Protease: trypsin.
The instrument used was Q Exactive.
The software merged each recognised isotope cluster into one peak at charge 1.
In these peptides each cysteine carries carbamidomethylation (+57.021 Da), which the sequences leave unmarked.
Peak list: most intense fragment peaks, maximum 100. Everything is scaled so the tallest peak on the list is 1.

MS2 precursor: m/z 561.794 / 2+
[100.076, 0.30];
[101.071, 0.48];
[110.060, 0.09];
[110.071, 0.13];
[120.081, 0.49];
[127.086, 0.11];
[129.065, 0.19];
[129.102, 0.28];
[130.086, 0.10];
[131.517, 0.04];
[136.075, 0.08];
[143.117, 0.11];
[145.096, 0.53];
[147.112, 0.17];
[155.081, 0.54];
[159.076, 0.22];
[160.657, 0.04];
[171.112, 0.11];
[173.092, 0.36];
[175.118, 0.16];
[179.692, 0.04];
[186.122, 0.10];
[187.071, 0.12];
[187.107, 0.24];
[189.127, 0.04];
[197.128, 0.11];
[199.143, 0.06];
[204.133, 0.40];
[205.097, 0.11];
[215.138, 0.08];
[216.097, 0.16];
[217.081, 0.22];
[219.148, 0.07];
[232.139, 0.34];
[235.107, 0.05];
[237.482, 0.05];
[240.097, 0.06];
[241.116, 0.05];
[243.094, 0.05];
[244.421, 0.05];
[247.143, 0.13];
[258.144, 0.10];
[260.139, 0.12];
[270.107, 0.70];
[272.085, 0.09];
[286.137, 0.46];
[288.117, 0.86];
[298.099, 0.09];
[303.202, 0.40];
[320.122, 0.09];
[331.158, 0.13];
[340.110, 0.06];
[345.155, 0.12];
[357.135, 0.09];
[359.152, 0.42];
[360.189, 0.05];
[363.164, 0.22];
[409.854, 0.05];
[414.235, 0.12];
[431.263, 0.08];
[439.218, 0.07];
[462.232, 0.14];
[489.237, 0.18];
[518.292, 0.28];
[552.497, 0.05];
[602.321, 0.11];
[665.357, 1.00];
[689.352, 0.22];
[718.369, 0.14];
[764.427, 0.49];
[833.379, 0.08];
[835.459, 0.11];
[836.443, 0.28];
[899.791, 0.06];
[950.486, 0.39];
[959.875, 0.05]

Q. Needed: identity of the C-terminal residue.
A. Lysine, i.e. K.

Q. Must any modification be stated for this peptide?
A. No modification to report.

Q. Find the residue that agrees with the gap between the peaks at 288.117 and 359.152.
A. Gap 71.035: alanine (A), residue mass 71.037.

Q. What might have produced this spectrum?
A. ATDAVFSQVGK - 0.99

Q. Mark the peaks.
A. imm Q at 101.071; imm F at 120.081; y1-H2O at 129.102; y1-NH3 at 130.086; internal AV-CO at 143.117; a2 at 145.096; y1 at 147.112; b2-H2O at 155.081; internal DA-CO at 159.076; internal AV at 171.112; b2 at 173.092; y2-H2O at 186.122; internal DA at 187.071; y2-NH3 at 187.107; y2 at 204.133; internal SQ at 216.097; internal TD at 217.081; internal VF-CO at 219.148; internal FS at 235.107; internal VF at 247.143; b3-H2O at 270.107; internal DAV at 286.137; b3 at 288.117; y3 at 303.202; a4 at 331.158; internal FSQ-H2O at 345.155; b4 at 359.152; internal FSQ at 363.164; y4-NH3 at 414.235; y4 at 431.263; internal VFSQ at 462.232; y5 at 518.292; y6 at 665.357; y7 at 764.427; y8 at 835.459; y9 at 950.486

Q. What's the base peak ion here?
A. m/z 665.357 is y6: the last 6 residues (FSQVGK), charge 1+.

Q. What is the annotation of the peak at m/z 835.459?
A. Ion: y8. m/z: 835.459. Corresponds to the last 8 residues (AVFSQVGK), charge 1+.